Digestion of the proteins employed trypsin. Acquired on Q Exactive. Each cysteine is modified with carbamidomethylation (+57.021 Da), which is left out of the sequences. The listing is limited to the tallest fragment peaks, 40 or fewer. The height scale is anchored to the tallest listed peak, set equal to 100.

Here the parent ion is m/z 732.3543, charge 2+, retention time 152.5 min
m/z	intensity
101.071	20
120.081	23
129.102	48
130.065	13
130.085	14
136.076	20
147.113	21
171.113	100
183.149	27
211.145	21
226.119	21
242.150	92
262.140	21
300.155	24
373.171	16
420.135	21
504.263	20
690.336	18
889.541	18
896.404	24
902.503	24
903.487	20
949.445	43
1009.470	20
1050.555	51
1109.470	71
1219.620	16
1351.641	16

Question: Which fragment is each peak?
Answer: 101.071 is immonium Q, 129.102 is y1-H2O, 130.085 is y1-NH3, 147.113 is y1, 171.113 is b2, 242.150 is b3, 262.140 is y2, 373.171 is y3-H2O, 420.135 is internal CMQ, 504.263 is y4, 690.336 is y5, 949.445 is y7, 1109.470 is y8

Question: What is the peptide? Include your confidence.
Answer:
* LGALCMQWLEDK (high, 99%)

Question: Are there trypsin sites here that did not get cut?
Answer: There are none.

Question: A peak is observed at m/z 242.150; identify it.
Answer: The peak at m/z 242.150 comes from b3, that is, the first 3 residues (LGA), charge 1+.

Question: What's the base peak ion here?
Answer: Peak m/z 171.113 -> b2: the first 2 residues (LG), charge 1+.

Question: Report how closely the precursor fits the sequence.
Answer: Expected m/z 732.3547; deviation -0.6 ppm.